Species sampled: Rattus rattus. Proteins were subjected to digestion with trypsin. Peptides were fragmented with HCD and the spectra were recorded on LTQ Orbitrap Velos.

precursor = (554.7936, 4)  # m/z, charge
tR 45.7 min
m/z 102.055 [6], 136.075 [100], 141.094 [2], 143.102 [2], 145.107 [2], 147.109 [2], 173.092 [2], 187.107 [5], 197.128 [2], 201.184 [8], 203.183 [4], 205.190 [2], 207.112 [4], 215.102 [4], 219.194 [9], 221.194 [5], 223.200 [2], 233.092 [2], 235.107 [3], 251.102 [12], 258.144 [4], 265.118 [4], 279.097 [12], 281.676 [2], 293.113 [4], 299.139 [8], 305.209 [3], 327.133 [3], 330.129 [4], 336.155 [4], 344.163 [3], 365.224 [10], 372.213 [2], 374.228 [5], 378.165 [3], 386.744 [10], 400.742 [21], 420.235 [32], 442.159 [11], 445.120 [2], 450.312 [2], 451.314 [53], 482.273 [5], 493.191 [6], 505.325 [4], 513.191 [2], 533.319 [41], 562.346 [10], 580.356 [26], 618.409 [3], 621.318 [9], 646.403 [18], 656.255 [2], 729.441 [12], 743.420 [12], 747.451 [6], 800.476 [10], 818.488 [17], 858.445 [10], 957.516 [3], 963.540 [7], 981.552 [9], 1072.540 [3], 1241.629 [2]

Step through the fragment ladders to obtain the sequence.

From precursor m/z 554.7936 and charge 4+, the neutral mass comes to 2215.145 Da.

y ladder, starting at 19.018 for water plus a proton, read from the C-terminus:
y1 451.314: +432.296 = K(+304.21)
y2 580.356: +129.042 = E
y3 743.420: +163.064 = Y
y4 858.445: +115.025 = D
y5 957.516: +99.071 = V
y6 1072.540: +115.024 = D
Last y -> MH+ (whole peptide): 1143.61 = a gap (residues unknown)

b series | from N-terminus | start H+ (1.007):
b1 420.235: +419.228 = D with the terminal +304.21
b2 533.319: +113.084 = L/I
b3 646.403: +113.084 = L/I
b4 747.451: +101.048 = T
b5 818.488: +71.037 = A
b6 981.552: +163.064 = Y

Across the two ladders, b 981.552 to the complement of y 1072.540: 163.07 = Y

Matched to [iTRAQ8plex]-DLLTAYYDVDYEK[iTRAQ8plex], 2215.151 Da calc. The steps do not tell L from I, so the letters chosen there are not shown by the ladders.

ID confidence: almost certain
Matched peaks:
102.055,Imm-E
136.075,Imm-Y
173.092,int TA
187.107,int DV-28
207.112,int AY-28
215.102,int DV
235.107,int AY
251.102,int YD-28
265.118,int YE-28
279.097,int YD
281.676,y2-18^2
293.113,int YE
299.139,int YY-28
305.209,tag ion
327.133,int YY
330.129,int DVD
336.155,int TAY
372.213,y3^2
378.165,int YDV
420.235,b1
442.159,int YYD
451.314,y1
493.191,int YDVD
505.325,a2
513.191,int AYYD
533.319,b2
562.346,y2-18
580.356,y2
618.409,a3
646.403,b3
729.441,b4-18
743.420,y3
747.451,b4
800.476,b5-18
818.488,b5
858.445,y4
957.516,y5
963.540,b6-18
981.552,b6
1072.540,y6
1241.629,b8-18